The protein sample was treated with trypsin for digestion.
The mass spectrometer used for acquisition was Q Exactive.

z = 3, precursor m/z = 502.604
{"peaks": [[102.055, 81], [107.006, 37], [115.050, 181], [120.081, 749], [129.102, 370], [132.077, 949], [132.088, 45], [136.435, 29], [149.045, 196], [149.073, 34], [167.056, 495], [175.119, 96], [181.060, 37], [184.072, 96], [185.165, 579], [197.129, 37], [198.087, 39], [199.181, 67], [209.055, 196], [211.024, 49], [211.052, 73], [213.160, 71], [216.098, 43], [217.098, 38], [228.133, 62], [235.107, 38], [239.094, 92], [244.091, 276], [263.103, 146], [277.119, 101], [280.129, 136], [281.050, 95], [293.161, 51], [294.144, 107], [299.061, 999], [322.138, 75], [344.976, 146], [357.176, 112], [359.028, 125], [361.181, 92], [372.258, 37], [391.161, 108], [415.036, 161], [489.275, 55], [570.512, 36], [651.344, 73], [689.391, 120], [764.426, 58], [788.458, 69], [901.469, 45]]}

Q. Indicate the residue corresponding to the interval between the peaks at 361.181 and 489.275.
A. It works out to 128.094, which fits lysine (K) (residue mass 128.095).

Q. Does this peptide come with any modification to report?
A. No modifications to list.

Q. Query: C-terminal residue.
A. R (arginine).

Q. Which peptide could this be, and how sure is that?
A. VIFDNEVSLKGER
Est. probability: 99%

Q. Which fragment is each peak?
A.
imm(F): 120.081
a(2): 185.165
y(6): 689.391
y(1): 175.119
y(3): 361.181
imm(E): 102.055
b(2): 213.160
y(7): 788.458
y(4): 489.275